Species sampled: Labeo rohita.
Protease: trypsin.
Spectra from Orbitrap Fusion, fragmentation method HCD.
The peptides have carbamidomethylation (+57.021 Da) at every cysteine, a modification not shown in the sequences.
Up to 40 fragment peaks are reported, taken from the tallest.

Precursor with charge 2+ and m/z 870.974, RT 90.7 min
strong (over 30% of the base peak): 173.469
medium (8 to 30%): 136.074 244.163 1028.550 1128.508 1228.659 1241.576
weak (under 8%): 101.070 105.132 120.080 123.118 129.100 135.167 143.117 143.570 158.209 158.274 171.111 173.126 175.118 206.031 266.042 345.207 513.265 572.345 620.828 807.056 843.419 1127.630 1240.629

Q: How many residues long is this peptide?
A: A total of 17 residues.

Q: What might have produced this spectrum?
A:
1. GIENVTVEDLVAGVTPK: 99%

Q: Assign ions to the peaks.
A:
* 244.163 = y2 +PK
* 345.207 = y3 +T
* 572.345 = y6 +AGV
* 1028.550 = y10
* 1127.630 = y11 +V
* 1228.659 = y12 +T
* 171.111 = b2 +GI
* 513.265 = b5 +ENV
* 1240.629 = b12
* 129.100 = y1-18
* 143.117 = a2

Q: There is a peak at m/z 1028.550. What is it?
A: For m/z 1028.550, the assignment is y10: the last 10 residues (EDLVAGVTPK), charge 1+.

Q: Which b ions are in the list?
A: b2, b5 and b12.